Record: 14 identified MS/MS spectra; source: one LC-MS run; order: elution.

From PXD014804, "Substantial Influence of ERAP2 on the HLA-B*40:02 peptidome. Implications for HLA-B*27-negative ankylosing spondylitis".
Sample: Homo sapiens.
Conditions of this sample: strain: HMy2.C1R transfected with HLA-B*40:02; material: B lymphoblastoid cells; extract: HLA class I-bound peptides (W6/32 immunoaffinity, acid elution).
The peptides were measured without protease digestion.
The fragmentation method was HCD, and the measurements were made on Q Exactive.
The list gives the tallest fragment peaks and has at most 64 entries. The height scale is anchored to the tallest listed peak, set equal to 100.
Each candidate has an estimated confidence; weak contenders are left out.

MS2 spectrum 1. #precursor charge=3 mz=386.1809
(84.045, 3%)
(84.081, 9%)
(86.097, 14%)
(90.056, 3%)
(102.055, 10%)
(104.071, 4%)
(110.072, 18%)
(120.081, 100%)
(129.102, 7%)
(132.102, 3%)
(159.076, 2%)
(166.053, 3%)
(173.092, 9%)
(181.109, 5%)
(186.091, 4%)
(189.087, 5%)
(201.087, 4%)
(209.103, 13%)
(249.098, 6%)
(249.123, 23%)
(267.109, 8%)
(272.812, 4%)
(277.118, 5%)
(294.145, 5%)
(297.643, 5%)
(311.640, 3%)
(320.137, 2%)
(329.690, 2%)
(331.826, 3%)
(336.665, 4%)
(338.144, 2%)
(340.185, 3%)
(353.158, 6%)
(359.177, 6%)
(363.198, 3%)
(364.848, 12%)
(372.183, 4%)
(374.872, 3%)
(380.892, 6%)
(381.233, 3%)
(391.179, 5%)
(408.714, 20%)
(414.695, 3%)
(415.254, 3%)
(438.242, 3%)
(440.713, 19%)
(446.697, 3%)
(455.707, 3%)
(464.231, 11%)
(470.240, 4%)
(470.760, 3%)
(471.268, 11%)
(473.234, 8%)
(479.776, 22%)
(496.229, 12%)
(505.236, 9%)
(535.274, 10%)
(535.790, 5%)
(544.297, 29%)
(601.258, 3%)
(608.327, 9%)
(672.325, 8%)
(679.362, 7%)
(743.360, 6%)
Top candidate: FEHAHNM(ox)RV (99%)
Precursor error: -3.0 ppm | Organism: Homo sapiens | Observed mass: 1155.521 Da
Peak annotations:
y5: 672.325
y5(2+): 336.665
y6: 743.360
y6(2+): 372.183
y7(2+): 440.713
y7(3+): 294.145
y8(2+): 505.236
b2: 277.118
b5(2+): 311.640
y4-CH4SO: 471.268
y5-CH4SO: 608.327
y6-CH4SO: 679.362
y6-CH4SO(2+): 340.185
y7-CH4SO(2+): 408.714
y8-CH4SO(2+): 473.234
y8-H2O(2+): 496.229
a2: 249.123
p-CH4SO(3+): 364.848
int. HA-CO: 181.109
int. HA: 209.103
int. EH-H2O: 249.098
int. EH: 267.109
int. EHA-H2O: 320.137
int. EHA: 338.144
E-H2O immonium: 84.045
E immonium: 102.055
H immonium: 110.072
F immonium: 120.081

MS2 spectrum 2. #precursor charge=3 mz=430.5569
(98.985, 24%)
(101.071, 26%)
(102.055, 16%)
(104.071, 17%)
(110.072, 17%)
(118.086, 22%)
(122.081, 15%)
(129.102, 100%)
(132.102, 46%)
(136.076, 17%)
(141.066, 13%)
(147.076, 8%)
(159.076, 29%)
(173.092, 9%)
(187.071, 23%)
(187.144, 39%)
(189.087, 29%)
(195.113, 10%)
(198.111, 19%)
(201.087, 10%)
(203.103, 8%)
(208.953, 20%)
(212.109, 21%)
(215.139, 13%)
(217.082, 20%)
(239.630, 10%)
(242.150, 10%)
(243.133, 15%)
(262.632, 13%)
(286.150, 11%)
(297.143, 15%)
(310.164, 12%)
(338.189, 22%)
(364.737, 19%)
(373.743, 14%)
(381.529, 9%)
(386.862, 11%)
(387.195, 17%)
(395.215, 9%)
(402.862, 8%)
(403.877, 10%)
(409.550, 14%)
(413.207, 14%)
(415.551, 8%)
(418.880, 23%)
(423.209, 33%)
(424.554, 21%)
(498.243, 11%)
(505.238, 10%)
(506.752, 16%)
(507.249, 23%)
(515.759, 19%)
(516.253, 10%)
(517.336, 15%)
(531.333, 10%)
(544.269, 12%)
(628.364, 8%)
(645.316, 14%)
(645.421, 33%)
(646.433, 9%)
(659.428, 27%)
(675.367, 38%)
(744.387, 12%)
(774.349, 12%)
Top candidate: REHTSYKQQL (99%)
Precursor error: -2.7 ppm | Organism: Homo sapiens | Observed mass: 1288.649 Da
Peak annotations:
y1: 132.102
b2: 286.150
b3: 423.209
b3(2+): 212.109
b4(2+): 262.632
b6: 774.349
b8(2+): 515.759
y2-H2O: 242.150
y2-NH3: 243.133
b3-H2O(2+): 203.103
b5-H2O(2+): 297.143
b8-H2O(2+): 506.752
b8-NH3(2+): 507.249
a3: 395.215
p-H2O(3+): 424.554
Q immonium: 101.071
E immonium: 102.055
H immonium: 110.072
Y immonium: 136.076

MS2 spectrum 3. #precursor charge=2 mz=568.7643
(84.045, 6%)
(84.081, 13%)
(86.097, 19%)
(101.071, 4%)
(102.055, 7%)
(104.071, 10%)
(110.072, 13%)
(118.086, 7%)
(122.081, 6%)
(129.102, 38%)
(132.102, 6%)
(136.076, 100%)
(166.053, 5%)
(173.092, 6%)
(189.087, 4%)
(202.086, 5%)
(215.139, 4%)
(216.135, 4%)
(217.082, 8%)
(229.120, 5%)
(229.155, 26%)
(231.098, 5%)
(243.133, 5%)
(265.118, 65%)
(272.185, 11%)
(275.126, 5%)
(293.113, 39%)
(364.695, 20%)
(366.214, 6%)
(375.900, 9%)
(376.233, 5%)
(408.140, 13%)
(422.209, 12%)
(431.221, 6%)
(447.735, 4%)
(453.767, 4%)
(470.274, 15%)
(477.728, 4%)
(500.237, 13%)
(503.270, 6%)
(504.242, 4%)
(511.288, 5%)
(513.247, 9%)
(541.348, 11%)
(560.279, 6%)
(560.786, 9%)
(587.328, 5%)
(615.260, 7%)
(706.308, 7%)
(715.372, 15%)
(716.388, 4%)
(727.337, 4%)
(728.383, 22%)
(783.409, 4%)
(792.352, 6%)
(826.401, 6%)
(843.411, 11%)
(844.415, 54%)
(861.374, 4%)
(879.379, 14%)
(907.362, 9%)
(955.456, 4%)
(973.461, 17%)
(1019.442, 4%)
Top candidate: YEEQRTVDP (98%)
Precursor error: -0.5 ppm | Organism: Homo sapiens | Observed mass: 1135.514 Da
Peak annotations:
y2: 231.098
y6: 715.372
y7: 844.415
y8: 973.461
b2: 293.113
b5: 706.308
y7-H2O: 826.401
y8-H2O: 955.456
a2: 265.118
E-H2O immonium: 84.045
Q immonium: 101.071
E immonium: 102.055
Y immonium: 136.076
Probable co-eluting peptide: YEDPQHHPL (2+, m/z 568.26): y1 132.102, y2 229.155, y3 366.214, b3 408.140, y4 503.270, y6 728.383, y7 843.411

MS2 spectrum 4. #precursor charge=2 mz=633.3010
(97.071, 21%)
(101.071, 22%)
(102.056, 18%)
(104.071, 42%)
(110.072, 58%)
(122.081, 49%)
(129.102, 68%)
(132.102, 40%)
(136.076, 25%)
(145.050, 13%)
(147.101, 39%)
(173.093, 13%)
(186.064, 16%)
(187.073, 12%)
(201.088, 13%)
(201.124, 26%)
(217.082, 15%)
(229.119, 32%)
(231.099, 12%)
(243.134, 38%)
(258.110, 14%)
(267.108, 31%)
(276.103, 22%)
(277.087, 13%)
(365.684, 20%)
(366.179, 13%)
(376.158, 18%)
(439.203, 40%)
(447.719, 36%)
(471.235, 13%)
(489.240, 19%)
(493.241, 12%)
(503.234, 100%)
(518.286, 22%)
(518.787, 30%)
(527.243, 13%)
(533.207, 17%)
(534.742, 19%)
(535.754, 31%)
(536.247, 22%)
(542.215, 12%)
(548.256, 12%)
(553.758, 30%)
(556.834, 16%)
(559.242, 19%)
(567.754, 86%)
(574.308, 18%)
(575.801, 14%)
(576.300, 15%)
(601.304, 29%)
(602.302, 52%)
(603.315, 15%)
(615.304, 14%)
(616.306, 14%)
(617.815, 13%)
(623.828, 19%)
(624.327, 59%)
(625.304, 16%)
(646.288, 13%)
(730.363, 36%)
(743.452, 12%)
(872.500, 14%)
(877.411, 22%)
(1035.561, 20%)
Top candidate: HEVHVQM(ox)QEL (99%)
Precursor error: +0.3 ppm | Organism: Homo sapiens | Observed mass: 1264.587 Da
Peak annotations:
y1: 132.102
y4: 536.247
b2: 267.108
b3: 366.179
b4: 503.234
b5: 602.302
b6: 730.363
b6(2+): 365.684
b7: 877.411
b7(2+): 439.203
b9(2+): 567.754
y2-H2O: 243.134
y5-H2O: 646.288
b9-NH3(2+): 559.242
a5: 574.308
p-CH4SO(2+): 601.304
int. QM(ox)QE: 533.207
Q immonium: 101.071
E immonium: 102.056
H immonium: 110.072

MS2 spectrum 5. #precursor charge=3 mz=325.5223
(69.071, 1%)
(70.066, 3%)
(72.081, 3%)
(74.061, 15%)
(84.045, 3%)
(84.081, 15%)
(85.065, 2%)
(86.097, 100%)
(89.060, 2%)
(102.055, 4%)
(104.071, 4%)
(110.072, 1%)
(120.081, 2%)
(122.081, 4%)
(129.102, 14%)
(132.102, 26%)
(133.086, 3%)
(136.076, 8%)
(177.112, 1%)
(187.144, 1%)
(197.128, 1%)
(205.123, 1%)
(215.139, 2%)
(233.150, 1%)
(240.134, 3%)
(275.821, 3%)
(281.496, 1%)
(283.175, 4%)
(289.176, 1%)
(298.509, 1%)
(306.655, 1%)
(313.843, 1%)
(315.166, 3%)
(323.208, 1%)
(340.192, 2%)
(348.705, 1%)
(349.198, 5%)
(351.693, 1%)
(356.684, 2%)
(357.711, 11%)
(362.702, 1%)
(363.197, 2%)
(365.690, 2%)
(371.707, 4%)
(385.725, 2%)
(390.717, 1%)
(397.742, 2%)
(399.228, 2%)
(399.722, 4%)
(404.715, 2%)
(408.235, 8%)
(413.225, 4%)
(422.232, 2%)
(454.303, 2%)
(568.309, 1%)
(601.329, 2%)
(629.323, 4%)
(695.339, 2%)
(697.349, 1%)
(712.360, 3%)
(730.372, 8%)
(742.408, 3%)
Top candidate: KEKGGELTL (90%)
Precursor error: +0.7 ppm | Organism: Homo sapiens | Observed mass: 973.545 Da
Peak annotations:
y1: 132.102
y2: 233.150
b6: 629.323
b6(2+): 315.166
b7: 742.408
b7(2+): 371.707
b8(2+): 422.232
y2-H2O: 215.139
b2-H2O: 240.134
b6-NH3(2+): 306.655
b7-H2O(2+): 362.702
b7-NH3(2+): 363.197
b8-H2O(2+): 413.225
a6: 601.329
T immonium: 74.061
E-H2O immonium: 84.045
K-NH3 immonium: 84.081
L/I immonium: 86.097
E immonium: 102.055

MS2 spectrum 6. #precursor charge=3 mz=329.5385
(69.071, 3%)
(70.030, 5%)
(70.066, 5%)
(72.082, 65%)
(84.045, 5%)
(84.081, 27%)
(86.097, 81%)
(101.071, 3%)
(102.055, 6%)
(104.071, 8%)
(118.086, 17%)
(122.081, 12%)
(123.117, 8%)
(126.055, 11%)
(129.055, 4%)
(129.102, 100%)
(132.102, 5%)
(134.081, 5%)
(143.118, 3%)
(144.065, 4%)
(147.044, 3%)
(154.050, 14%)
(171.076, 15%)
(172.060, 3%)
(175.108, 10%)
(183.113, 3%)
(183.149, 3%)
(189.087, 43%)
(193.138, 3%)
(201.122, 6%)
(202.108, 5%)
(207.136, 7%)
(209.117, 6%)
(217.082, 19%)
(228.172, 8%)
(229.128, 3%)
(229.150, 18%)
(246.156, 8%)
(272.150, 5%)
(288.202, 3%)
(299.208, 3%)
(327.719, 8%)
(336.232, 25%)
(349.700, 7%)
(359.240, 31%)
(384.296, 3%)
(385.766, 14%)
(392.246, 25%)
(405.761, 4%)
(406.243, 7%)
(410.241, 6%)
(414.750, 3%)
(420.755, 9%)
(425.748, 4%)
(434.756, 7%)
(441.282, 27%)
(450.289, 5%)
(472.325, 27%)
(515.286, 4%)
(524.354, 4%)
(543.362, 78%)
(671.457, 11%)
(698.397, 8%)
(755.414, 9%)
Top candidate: SEVKALIRA (99%)
Precursor error: +1.7 ppm | Organism: Homo sapiens | Observed mass: 985.594 Da
Peak annotations:
y2: 246.156
y3: 359.240
y4: 472.325
y5: 543.362
y6: 671.457
y6(2+): 336.232
y7(2+): 385.766
y8(2+): 450.289
b2: 217.082
b5: 515.286
y2-NH3: 229.128
y6-NH3(2+): 327.719
y8-H2O(2+): 441.282
a2: 189.087
int. VK: 228.172
int. VKA: 299.208
V immonium: 72.082
E-H2O immonium: 84.045
K-NH3 immonium: 84.081
L/I immonium: 86.097
E immonium: 102.055

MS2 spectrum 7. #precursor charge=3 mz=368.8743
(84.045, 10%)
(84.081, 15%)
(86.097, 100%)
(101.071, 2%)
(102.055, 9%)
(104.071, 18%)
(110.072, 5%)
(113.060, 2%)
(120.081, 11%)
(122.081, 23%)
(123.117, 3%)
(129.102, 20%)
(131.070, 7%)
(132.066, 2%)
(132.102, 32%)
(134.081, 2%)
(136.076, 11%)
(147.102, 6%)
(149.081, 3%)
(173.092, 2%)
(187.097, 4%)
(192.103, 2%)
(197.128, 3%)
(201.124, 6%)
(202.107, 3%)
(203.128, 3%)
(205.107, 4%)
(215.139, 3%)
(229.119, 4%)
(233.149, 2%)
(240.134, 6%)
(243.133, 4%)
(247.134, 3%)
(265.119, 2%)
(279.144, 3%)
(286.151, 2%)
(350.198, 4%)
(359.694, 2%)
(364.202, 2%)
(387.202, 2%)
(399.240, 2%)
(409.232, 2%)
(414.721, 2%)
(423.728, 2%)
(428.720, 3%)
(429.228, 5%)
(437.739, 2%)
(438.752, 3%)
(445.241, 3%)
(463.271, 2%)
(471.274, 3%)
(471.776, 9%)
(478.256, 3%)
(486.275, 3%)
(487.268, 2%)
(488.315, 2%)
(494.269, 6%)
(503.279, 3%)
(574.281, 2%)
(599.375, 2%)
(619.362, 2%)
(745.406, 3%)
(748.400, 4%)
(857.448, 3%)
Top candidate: VEKEMRVTL (99%)
Precursor error: +0.2 ppm | Organism: Homo sapiens | Observed mass: 1103.601 Da
Peak annotations:
y1: 132.102
y2: 233.149
y4: 488.315
y5: 619.362
y6: 748.400
y7(2+): 438.752
y8(2+): 503.279
b2: 229.119
b6(2+): 387.202
b8(2+): 487.268
y2-H2O: 215.139
y8-H2O(2+): 494.269
b8-H2O(2+): 478.256
a2: 201.124
E-H2O immonium: 84.045
K-NH3 immonium: 84.081
L/I immonium: 86.097
E immonium: 102.055

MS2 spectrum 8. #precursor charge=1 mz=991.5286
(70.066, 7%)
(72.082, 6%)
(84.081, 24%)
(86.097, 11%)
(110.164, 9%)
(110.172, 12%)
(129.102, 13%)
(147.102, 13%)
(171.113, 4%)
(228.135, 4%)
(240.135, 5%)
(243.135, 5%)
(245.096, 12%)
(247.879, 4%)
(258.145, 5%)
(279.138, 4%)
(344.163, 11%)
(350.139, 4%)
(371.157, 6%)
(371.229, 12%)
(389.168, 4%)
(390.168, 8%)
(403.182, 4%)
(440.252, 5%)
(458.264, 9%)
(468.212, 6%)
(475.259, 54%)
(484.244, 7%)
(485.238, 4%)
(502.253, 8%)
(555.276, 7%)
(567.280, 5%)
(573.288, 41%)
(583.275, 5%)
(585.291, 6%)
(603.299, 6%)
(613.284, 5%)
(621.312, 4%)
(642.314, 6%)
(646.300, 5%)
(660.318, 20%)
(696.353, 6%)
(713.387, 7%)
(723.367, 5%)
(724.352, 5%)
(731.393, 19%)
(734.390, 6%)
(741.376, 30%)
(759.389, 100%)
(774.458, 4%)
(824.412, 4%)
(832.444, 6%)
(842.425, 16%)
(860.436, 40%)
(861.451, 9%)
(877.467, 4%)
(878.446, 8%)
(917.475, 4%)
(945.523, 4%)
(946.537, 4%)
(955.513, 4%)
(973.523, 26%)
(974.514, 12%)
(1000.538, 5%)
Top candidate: KELSDSVTL (99%)
Precursor error: -2.0 ppm | Organism: Homo sapiens | Observed mass: 990.521 Da
Peak annotations:
y6: 621.312
y7: 734.390
b2: 258.145
b3: 371.229
b4: 458.264
b5: 573.288
b6: 660.318
b7: 759.389
b8: 860.436
y6-H2O: 603.299
b4-H2O: 440.252
b5-H2O: 555.276
b6-H2O: 642.314
b7-H2O: 741.376
b8-H2O: 842.425
a7: 731.393
a8: 832.444
p-H2O: 973.523
int. EL: 243.135
int. SDSV: 389.168
int. LSDS: 403.182
V immonium: 72.082
K-NH3 immonium: 84.081
L/I immonium: 86.097

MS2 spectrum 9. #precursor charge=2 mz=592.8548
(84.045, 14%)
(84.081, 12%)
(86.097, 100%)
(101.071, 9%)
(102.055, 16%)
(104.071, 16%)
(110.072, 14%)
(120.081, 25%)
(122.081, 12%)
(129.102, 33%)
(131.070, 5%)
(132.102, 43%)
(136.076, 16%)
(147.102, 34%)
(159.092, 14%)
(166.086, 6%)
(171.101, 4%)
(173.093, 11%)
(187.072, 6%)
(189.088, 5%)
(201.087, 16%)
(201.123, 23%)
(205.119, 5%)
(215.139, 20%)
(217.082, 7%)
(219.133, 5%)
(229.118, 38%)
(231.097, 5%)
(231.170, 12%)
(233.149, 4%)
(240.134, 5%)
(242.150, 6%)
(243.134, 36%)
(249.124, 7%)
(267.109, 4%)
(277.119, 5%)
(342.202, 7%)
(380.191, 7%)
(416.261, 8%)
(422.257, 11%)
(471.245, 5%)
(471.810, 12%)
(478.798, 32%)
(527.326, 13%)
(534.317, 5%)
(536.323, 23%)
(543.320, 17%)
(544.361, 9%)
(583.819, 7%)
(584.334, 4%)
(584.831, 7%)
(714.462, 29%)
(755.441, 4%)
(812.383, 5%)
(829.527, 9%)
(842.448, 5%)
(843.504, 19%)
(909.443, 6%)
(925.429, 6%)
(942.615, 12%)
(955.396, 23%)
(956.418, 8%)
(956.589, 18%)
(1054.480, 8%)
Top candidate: VELEGLKQRL (99%)
Precursor error: +2.2 ppm | Organism: Homo sapiens | Observed mass: 1183.695 Da
Peak annotations:
y1: 132.102
y3: 416.261
y4: 544.361
y6: 714.462
y7: 843.504
y7(2+): 422.257
y8: 956.589
y8(2+): 478.798
y9(2+): 543.320
b2: 229.118
b3: 342.202
b4: 471.245
y4-NH3: 527.326
y9-H2O(2+): 534.317
a2: 201.123
int. EG: 187.072
int. EL-CO: 215.139
int. EL: 243.134
E-H2O immonium: 84.045
K-NH3 immonium: 84.081
L/I immonium: 86.097
Q immonium: 101.071
E immonium: 102.055

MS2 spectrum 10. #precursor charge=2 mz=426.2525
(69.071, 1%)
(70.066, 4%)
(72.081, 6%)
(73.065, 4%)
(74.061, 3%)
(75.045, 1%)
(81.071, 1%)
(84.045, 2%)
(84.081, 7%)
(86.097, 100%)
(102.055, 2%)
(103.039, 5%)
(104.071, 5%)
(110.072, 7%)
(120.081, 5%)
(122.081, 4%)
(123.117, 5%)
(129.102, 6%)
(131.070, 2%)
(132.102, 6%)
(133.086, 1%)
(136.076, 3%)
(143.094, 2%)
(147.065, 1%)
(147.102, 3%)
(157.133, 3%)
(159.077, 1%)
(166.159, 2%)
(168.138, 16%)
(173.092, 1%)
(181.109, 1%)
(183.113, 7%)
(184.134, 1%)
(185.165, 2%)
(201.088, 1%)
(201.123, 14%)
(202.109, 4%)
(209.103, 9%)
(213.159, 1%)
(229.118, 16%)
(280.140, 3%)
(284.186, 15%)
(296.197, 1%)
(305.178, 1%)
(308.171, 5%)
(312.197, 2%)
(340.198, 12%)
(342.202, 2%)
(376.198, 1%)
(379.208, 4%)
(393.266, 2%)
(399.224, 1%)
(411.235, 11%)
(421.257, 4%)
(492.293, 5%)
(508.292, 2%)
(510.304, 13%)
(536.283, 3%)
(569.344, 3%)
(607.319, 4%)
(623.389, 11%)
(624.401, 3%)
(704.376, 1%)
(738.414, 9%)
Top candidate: LDIVAHAL (99%)
Precursor error: -0.9 ppm | Organism: Homo sapiens | Observed mass: 850.490 Da
Peak annotations:
y1: 132.102
y3: 340.198
y4: 411.235
y5: 510.304
y6: 623.389
y6(2+): 312.197
y7: 738.414
b2: 229.118
b3: 342.202
a2: 201.123
int. AH-CO: 181.109
int. IV-CO: 185.165
int. AH: 209.103
int. IV: 213.159
int. AHA: 280.140
int. VAH: 308.171
int. VAHA: 379.208
int. DIVA: 399.224
int. IVAH: 421.257
V immonium: 72.081
L/I immonium: 86.097
H immonium: 110.072

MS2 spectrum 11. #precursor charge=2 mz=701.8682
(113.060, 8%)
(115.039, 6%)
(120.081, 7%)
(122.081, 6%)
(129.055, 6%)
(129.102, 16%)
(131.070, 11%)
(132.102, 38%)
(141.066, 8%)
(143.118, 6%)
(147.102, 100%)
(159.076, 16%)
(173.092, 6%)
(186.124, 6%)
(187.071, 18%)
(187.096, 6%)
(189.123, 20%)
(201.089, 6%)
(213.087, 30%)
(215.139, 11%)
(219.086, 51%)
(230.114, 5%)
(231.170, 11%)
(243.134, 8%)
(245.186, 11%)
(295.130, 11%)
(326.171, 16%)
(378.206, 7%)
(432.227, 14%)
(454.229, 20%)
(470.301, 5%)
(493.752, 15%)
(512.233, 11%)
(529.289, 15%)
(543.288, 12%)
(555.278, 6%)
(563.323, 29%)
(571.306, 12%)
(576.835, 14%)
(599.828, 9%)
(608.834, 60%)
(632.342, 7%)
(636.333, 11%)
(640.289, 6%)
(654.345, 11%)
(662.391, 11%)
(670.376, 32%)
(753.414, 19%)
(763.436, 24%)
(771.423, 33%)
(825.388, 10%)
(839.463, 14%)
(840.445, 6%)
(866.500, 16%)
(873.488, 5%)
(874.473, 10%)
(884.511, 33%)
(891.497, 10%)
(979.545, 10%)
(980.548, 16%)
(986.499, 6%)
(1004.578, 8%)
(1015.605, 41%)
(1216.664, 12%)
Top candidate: GEPDLQTVGKM(ox)VL (99%)
Precursor error: +3.2 ppm | Organism: Homo sapiens | Observed mass: 1401.722 Da
Peak annotations:
y1: 132.102
y2: 231.170
y3: 378.206
y5: 563.323
y6: 662.391
y7: 763.436
y8: 891.497
y9: 1004.578
y11: 1216.664
y11(2+): 608.834
b2: 187.071
b5: 512.233
b6: 640.289
y8-H2O: 873.488
y8-NH3: 874.473
y11-CH4SO(2+): 576.835
y11-H2O(2+): 599.828
a2: 159.076
int. PDL: 326.171
int. VGKM(ox): 432.227
int. PDLQ: 454.229
int. PDLQT: 555.278
int. PDLQTV: 654.345

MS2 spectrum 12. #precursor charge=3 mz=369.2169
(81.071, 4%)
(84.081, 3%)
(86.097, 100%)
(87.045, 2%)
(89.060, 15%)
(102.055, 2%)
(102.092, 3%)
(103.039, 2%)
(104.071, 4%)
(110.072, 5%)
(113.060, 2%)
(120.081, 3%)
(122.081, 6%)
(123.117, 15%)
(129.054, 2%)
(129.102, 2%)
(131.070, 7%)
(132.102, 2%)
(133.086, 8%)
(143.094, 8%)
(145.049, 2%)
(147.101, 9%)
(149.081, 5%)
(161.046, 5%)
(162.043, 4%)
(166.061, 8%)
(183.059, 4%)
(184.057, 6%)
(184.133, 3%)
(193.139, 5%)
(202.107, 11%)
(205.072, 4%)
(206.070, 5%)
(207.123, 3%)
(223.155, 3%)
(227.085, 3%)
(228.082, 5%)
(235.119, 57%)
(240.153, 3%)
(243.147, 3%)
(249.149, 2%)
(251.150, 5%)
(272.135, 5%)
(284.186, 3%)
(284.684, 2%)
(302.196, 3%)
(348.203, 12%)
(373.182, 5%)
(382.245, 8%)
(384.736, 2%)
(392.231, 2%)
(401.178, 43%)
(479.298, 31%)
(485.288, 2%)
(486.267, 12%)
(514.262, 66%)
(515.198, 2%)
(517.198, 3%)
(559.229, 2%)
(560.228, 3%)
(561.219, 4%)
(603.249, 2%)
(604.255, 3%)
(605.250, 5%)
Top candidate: RDELLPHIL (99%)
Precursor error: -0.2 ppm | Organism: Homo sapiens | Observed mass: 1104.629 Da
Peak annotations:
y1: 132.102
y3: 382.245
y4: 479.298
y4(2+): 240.153
b2: 272.135
b3: 401.178
b4: 514.262
a3: 373.182
a4: 486.267
int. PH-CO: 207.123
int. HI-CO: 223.155
int. PH: 235.119
int. HI: 251.150
int. LPH: 348.203
L/I immonium: 86.097
E immonium: 102.055
H immonium: 110.072

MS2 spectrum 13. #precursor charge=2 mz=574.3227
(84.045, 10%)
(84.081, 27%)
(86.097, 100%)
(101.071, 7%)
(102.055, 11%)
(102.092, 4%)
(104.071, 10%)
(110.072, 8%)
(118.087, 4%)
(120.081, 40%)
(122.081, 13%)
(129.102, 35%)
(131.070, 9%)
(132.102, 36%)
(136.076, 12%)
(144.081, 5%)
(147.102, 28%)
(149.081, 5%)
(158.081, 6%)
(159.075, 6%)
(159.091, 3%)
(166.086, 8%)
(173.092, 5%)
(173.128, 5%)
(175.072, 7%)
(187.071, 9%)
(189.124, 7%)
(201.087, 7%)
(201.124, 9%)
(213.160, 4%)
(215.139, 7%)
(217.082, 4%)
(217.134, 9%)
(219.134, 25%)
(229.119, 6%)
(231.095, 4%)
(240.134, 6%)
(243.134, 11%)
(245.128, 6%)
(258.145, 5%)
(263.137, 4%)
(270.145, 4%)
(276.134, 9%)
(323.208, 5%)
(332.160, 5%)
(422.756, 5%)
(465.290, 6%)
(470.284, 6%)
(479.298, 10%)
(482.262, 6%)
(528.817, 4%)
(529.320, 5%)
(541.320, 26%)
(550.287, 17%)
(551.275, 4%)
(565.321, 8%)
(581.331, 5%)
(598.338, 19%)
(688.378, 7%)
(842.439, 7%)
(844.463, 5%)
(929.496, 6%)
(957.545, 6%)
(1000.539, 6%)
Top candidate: KELVQPFSSL (90%)
Precursor error: +2.1 ppm | Organism: Homo sapiens | Observed mass: 1146.631 Da
Peak annotations:
y1: 132.102
y2: 219.134
y5: 550.287
b2: 258.145
y2-H2O: 201.124
b2-H2O: 240.134
b5-NH3: 581.331
p-H2O(2+): 565.321
int. PFS: 332.160
E-H2O immonium: 84.045
K-NH3 immonium: 84.081
L/I immonium: 86.097
Q immonium: 101.071
E immonium: 102.055
F immonium: 120.081

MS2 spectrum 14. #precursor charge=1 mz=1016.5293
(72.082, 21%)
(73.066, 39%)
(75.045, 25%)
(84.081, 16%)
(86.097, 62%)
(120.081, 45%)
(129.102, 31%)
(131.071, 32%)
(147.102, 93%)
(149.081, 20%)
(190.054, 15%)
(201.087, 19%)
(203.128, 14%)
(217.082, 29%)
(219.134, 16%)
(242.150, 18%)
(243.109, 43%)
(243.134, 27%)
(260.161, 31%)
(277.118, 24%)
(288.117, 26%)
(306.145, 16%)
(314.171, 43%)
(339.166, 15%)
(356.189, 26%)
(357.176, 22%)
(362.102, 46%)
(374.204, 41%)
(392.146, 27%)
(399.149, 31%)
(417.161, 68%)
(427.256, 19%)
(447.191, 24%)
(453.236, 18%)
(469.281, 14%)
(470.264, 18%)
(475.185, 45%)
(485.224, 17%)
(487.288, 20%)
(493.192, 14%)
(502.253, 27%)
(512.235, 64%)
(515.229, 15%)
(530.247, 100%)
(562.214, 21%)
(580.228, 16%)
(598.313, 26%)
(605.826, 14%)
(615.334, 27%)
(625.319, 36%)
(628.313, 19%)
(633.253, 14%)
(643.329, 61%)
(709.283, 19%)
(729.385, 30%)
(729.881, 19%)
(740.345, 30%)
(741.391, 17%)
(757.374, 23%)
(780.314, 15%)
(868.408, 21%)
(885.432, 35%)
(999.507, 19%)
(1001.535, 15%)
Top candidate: SEAELLNQL (99%)
Precursor error: +3.4 ppm | Organism: Homo sapiens | Observed mass: 1015.522 Da
Peak annotations:
y2: 260.161
y3: 374.204
y4: 487.288
b2: 217.082
b3: 288.117
b4: 417.161
b5: 530.247
b6: 643.329
b7: 757.374
b8: 885.432
y2-H2O: 242.150
y4-H2O: 469.281
y4-NH3: 470.264
b4-H2O: 399.149
b5-H2O: 512.235
b6-H2O: 625.319
b7-NH3: 740.345
b8-NH3: 868.408
a5: 502.253
a6: 615.334
p-NH3: 999.507
int. AEL: 314.171
int. AELL: 427.256
L/I immonium: 86.097